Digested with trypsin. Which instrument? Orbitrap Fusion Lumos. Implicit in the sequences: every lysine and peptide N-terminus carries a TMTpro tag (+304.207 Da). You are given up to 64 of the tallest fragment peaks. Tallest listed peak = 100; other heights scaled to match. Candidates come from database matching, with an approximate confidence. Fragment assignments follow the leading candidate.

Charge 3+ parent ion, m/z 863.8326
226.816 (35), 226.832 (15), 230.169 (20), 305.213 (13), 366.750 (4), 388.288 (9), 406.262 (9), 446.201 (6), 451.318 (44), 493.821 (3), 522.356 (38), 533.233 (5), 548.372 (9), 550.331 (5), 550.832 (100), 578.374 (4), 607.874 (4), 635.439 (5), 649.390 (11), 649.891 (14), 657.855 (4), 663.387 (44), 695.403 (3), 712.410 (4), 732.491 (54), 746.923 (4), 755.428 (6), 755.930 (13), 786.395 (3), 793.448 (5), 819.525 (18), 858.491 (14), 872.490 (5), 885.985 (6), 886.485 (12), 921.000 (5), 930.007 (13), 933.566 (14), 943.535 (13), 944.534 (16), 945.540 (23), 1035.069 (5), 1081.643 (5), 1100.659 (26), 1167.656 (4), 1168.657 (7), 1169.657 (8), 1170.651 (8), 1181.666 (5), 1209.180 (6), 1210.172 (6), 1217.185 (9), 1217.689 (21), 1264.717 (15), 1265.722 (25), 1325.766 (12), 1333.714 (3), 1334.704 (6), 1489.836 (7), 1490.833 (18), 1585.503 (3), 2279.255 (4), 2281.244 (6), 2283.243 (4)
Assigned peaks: 305.213: intact tag, 366.750: y4 2+, 406.262: b1, 446.201: internal PSFN, 451.318: y1, 522.356: y2, 533.233: internal PSFNS, 550.832: b4 2+, 635.439: y3, 663.387: b6 2+, 695.403: internal FKD, 732.491: y4, 746.923: b8-NH3 2+, 755.428: b8 2+, 819.525: y5, 885.985: b10 2+, 886.485: b10 2+ 13C, 933.566: y6, 1100.659: b4, 1167.656: y8, 1264.717: y9, 1325.766: b6, 1489.836: y11
First choice: TFKDPQPSFNSPIAK, 99%
Mods: only the fixed ones
Precursor error: -0.9 ppm
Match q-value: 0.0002
Order not fixed by the main ion series: F2-D4, P5-Q6